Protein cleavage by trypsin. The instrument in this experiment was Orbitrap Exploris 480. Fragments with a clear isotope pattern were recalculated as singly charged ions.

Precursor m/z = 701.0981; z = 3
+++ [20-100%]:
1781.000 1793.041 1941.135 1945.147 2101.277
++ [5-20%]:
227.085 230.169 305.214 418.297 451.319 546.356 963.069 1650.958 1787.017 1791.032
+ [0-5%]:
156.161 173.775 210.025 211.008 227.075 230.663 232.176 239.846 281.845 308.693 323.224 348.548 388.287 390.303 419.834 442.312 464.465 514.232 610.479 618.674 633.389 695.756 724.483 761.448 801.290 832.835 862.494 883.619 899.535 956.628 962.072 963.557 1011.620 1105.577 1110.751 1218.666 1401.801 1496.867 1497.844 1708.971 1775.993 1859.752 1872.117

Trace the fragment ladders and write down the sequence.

The precursor's neutral mass is 2100.272 Da, given m/z 701.0981 and charge 3+.

The y series goes from the C-terminus, and its starting value is water plus a proton (19.018):
y1 451.319: +432.301 = K(+304.21)
y2 883.619: +432.300 = K(+304.21)
y4 1110.751: +227.132 = perhaps A + R, or L/I + N, or Q + V (order unknown)
From the last y ion to the intact peptide (MH+): 990.53 = a stretch that the mass alone does not identify

Start at 1.007 (a proton) and follow the b series from the N-terminus:
b1 418.297: +417.290 = L/I with the terminal +304.21
b2 546.356: +128.059 = Q
b3 633.389: +87.033 = S
b4 761.448: +128.059 = Q
b5 862.494: +101.046 = T
b7 1105.577: +243.083 = perhaps D + Q, or E + N, or G + W (order unknown)
b8 1218.666: +113.089 = L/I
b9 1650.958: +432.292 = K(+304.21)
From the end of the b ladder to the whole peptide (MH+, less water): 432.31 = K(+304.21)

Across the two ladders, b 862.494 to the complement of y 1110.751: 129.04 = E
Across the two ladders, b 1105.577 to the complement of y 1110.751: 114.04 = N

With a calculated mass of 2100.272 Da, [+304.2071]-LQSQTENLK[+304.2071]K[+304.2071] is the matched peptide. Caveat: nothing in these steps tells L from I.

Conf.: almost certain
Labelled peaks: precursor+ 2101.277 | b1+ 418.297 | b2+ 546.356 | tag ion 305.214 | y1+ 451.319 | b9+ 1650.958 | a1+ 390.303 | b5+ 862.494 | b7+ 1105.577 | y2+ 883.619 | b8+ 1218.666 | y4+ 1110.751 | b4+ 761.448 | y2++ 442.312 | b3+ 633.389